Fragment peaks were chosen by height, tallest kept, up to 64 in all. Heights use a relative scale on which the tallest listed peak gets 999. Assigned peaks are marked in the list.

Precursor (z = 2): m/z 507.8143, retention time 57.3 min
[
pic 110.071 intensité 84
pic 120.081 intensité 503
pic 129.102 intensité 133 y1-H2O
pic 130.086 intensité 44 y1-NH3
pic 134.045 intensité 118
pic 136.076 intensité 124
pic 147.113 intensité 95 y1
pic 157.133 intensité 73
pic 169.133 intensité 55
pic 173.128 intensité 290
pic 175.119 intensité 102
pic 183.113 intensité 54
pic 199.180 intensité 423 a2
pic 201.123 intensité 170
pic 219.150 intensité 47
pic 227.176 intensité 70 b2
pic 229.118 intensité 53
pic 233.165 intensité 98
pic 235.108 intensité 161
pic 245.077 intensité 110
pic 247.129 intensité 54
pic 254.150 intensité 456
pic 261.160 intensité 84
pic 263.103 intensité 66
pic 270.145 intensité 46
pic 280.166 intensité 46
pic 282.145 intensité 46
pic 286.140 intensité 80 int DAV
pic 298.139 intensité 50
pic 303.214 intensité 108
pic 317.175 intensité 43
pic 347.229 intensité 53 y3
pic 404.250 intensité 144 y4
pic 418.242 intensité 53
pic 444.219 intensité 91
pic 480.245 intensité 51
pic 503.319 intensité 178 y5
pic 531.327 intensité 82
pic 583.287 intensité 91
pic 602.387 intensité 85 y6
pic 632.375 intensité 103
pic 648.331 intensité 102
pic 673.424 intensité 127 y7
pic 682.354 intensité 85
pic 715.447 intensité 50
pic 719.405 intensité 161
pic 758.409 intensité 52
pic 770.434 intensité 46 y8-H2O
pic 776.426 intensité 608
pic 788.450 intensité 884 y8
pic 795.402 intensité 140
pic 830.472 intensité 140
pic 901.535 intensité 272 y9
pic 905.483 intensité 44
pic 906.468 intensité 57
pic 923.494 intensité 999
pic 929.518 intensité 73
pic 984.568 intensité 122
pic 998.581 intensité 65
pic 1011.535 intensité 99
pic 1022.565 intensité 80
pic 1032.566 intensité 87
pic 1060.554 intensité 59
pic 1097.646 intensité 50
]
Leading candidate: IIDAVVGSLK
Assignment confidence: confident
Formula: C46H83N11O14
Theoretical neutral mass: 1013.6121 Da
Precursor error: +1.9 ppm
Measured neutral mass: 1013.614 Da

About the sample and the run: The proteins were cleaved with trypsin. Acquisition instrument: Orbitrap Exploris 480.